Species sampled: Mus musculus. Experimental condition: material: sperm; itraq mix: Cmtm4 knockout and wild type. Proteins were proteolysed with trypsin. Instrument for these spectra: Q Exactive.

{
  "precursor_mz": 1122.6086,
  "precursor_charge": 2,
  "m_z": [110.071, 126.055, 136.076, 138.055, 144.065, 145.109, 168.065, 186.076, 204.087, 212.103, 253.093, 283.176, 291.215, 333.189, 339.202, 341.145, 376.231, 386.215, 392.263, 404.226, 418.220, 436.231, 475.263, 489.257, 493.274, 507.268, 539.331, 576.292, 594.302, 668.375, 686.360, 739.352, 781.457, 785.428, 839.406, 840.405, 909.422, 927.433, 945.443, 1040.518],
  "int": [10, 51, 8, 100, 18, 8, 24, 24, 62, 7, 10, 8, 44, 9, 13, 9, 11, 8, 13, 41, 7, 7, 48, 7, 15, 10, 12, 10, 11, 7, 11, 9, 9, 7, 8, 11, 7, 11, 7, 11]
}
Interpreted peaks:
- 291.215: y1
- 392.263: y2
- 539.331: y3
- 668.375: y4
- 781.457: y5
- 333.189: b2
- 404.226: b3
- 475.263: b4
- 686.360: b7
- 785.428: b8
- 386.215: b3-18
- 376.231: a3
- 212.103: int PGG
- 339.202: int PLQ
- 341.145: int PQD
- 145.109: intact tag
Possible identities:
1. (itraq4)-TSAAPGGVPLQPQDLEFTK(itraq4) (almost certain, 99%)
Formula: C95[13C]6H162N24[15N]2O31 | Calculated mass: 2243.2041 Da | Precursor error: -0.7 ppm | Intensity explained: 36% | Cleavages seen: 10 of 18 | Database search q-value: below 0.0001 | Protein: Cytochrome b-c1 complex subunit 2, mitochondrial (Uqcrc2, Q9DB77) | Taxon: Mus musculus | Residues whose order the peaks leave open: T1-S2, P5-G7, P9-D14